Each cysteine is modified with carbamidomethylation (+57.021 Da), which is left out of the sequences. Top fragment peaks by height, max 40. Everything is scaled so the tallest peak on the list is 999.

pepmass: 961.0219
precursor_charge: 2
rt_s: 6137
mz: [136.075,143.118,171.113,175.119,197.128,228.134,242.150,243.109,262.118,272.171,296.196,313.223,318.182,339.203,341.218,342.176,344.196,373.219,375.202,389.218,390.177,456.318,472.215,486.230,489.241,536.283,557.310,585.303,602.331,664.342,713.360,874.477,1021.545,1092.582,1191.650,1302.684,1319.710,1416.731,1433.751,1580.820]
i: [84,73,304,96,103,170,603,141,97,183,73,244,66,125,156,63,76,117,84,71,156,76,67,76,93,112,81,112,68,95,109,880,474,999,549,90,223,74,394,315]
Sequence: LGAVFNQVAFPLQYTPR
Est. probability: 0.99
Formula: C91H137N23O23 | Calculated mass: 1920.0258 Da | Precursor mass error: +1.8 ppm | Matched intensity: 91% | Bonds covered: 14 of 16 | From protein: Splicing factor 3B subunit 3 (SF3B3, Q15393) | Residues: 770-786 | Residues whose order the peaks leave open: L1-G2, P11-L12
Fragment ions: 1092.582 y9, 874.477 y7, 242.150 b3, 1191.650 y10, 1021.545 y8, 1433.751 y12, 1580.820 y13, 171.113 b2, 313.223 a4, 1319.710 y11, 272.171 y2, 228.134 int. QV, 390.177 int. FNQ, 341.218 b4, 243.109 int. NQ, 339.203 int. PLQ, 373.219 y3, 585.303 b6-NH3, 536.283 y4, 713.360 b7-NH3, 262.118 int. FN, 175.119 y1, 664.342 y5, 1302.684 y11-NH3, 136.075 imm. Y, 375.202 int. GAVF, 1416.731 y12-NH3, 143.118 a2, 602.331 b6, 318.182 int. AVF, 342.176 int. NQV

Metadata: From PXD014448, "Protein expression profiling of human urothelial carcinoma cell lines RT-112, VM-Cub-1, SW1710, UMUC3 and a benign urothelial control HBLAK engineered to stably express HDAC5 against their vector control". Sample source (organism): Homo sapiens. Experimental condition: strain: UM-UC-3; material: cultured cells; genotype: HDAC5 overexpression (lentiviral); health: urothelial carcinoma; medium: DMEM GlutaMAX with 10% fetal calf serum. The enzyme used for digestion was trypsin. Measured on Q Exactive (HCD).